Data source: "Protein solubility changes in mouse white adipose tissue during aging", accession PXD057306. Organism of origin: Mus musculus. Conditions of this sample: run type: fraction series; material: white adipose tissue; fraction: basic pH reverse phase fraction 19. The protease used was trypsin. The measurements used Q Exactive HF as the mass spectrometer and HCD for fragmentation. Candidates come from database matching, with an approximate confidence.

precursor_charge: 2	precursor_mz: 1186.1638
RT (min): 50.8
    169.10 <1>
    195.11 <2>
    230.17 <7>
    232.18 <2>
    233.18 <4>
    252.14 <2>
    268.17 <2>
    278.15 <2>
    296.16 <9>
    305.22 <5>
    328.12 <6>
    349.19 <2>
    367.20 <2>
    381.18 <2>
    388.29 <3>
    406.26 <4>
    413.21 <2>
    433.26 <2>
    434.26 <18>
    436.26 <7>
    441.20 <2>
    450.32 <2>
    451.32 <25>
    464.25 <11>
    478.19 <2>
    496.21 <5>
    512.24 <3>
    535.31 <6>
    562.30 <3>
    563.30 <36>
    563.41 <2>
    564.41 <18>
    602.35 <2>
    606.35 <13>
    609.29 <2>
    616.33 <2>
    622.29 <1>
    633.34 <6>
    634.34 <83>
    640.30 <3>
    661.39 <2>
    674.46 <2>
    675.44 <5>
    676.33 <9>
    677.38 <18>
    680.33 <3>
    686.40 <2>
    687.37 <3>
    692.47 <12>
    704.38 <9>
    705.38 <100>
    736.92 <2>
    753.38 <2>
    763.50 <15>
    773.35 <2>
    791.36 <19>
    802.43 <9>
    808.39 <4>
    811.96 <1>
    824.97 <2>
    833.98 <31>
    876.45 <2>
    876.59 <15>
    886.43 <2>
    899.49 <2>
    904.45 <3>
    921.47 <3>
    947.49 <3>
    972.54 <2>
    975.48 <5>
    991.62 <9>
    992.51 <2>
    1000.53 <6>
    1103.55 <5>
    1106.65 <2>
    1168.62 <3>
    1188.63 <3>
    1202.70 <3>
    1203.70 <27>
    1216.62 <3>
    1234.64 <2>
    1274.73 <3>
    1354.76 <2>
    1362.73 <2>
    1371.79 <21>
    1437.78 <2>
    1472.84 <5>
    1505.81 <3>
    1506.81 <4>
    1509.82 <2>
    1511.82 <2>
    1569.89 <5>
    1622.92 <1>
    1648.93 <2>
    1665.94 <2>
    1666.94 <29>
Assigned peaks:
| m/z | ion |
|---|---|
| 451.32 | y1 +K[+304.2071] |
| 564.41 | y2 +L |
| 692.47 | y3 +Q |
| 763.50 | y4 +A |
| 876.59 | y5 +L |
| 991.62 | y6 +D |
| 1106.65 | y7 +D |
| 1203.70 | y8 +P |
| 602.35 | y8++ |
| 1274.73 | y9 +A |
| 1371.79 | y10 +P |
| 686.40 | y10++ |
| 1472.84 | y11 +T |
| 736.92 | y11++ |
| 1569.89 | y12 +P |
| 1666.94 | y13 +P |
| 833.98 | y13++ |
| 434.26 | b1 +[+304.2071]-E |
| 563.30 | b2 +E |
| 634.34 | b3 +A |
| 705.38 | b4 +A |
| 802.43 | b5 +P |
| 899.49 | b6 +P |
| 1000.53 | b7 +T |
| 1168.62 | b9 +PA |
| 674.46 | y3-H2O |
| 675.44 | y3-NH3 |
| 1354.76 | y10-NH3 |
| 1648.93 | y13-H2O |
| 824.97 | y13-H2O++ |
| 616.33 | b3-H2O |
| 687.37 | b4-H2O |
| 406.26 | a1 |
| 535.31 | a2 |
| 606.35 | a3 |
| 677.38 | a4 |
| 972.54 | a7 |
| 169.10 | AP internal |
| 195.11 | PP internal |
| 278.15 | PPT-H2O internal |
| 296.16 | PPT internal |
| 328.12 | PDD internal |
| 367.20 | APPT internal |
| 381.18 | PAPD internal |
| 441.20 | PDDL internal |
| 464.25 | PPTPA internal |
| 496.21 | PAPDD internal |
| 512.24 | PDDLA internal |
| 609.29 | PAPDDL internal |
| 640.30 | PDDLAQ internal |
| 305.22 | whole tag |
Sequence: [+304.2071]-EEAAPPTPAPDDLAQLK[+304.2071] - 99%
Formula: C93[13C]14H173N21[15N]4O34
Calculated mass: 2370.2928 Da
Share of listed intensity explained: 80%
Bonds covered: 16 of 16
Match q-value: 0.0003
Protein match: Protein LYRIC (Mtdh, Q80WJ7)
Organism: Mus musculus
Measured neutral mass: 2370.313 Da
Order taken from the database: none